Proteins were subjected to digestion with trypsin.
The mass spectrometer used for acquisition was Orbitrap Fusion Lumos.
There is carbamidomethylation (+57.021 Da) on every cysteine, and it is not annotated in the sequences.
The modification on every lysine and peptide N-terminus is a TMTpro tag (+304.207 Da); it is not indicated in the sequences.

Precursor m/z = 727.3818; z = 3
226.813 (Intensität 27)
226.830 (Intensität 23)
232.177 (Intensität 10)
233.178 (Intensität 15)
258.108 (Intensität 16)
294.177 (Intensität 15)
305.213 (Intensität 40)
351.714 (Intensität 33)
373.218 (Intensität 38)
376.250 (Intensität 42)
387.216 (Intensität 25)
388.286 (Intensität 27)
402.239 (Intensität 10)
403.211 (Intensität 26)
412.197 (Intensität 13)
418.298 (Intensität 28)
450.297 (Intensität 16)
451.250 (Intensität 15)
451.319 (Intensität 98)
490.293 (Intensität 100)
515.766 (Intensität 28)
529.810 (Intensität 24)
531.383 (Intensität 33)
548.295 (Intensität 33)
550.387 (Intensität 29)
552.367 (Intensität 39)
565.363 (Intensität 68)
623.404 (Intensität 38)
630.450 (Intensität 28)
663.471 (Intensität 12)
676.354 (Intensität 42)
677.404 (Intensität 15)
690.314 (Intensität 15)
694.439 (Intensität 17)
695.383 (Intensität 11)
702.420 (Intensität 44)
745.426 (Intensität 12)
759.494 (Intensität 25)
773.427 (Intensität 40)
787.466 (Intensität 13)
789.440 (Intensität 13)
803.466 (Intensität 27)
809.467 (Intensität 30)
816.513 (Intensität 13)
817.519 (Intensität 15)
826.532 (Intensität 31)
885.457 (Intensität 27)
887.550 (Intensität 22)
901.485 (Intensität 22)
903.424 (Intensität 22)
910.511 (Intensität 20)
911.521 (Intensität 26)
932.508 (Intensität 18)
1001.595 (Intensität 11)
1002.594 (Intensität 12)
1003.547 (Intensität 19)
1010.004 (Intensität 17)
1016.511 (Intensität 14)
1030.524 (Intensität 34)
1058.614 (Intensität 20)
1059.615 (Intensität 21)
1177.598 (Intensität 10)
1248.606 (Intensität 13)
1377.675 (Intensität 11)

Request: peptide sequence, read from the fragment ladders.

The precursor at m/z 727.3818, charge 3+, has a neutral mass of 2179.124 Da.

y series, C-terminal residue first, counted from water plus a proton (19.018):
y1 451.319: +432.301 = K(+304.21)
y2 565.363: +114.044 = N
y3 702.420: +137.057 = H
y4 803.466: +101.046 = T
y5 932.508: +129.042 = E
y6 1003.547: +71.039 = A
Mass difference, last y ion to MH+: 1176.58 = a gap, left open

Series: b; read from: N-terminus; start: a proton (1.007):
b1 376.250: +375.243 = A with the terminal +304.21
b2 490.293: +114.043 = N
b4 773.427: +283.134 = a gap that could be P + W
b5 901.485: +128.058 = Q
b6 1030.524: +129.039 = a gap consistent with E
b7 1177.598: +147.074 = F
b9 1377.675: +200.077 = a gap that could be A + E

These singly charged ions give only part of the sequence: AN[gap 283.134]Q[gap 129.039]FAETHNK.

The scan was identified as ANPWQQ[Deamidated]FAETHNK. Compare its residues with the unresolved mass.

283.134 Da is PW, whose residues add up to 283.132.
129.039 Da is Q[Deamidated], whose residues add up to 129.043.
Whole peptide: calculated 2179.131 Da, measured 2179.124.

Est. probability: 98%
Ions assigned: 305.213 -> tag ion | 351.714 -> y(3)²⁺ | 376.250 -> b(1) | 402.239 -> y(4)²⁺ | 412.197 -> int. PWQ | 451.319 -> y(1) | 490.293 -> b(2) | 565.363 -> y(2) | 702.420 -> y(3) | 745.426 -> a(4) | 773.427 -> b(4) | 803.466 -> y(4) | 901.485 -> b(5) | 932.508 -> y(5) | 1003.547 -> y(6) | 1030.524 -> b(6) | 1177.598 -> b(7) | 1377.675 -> b(9)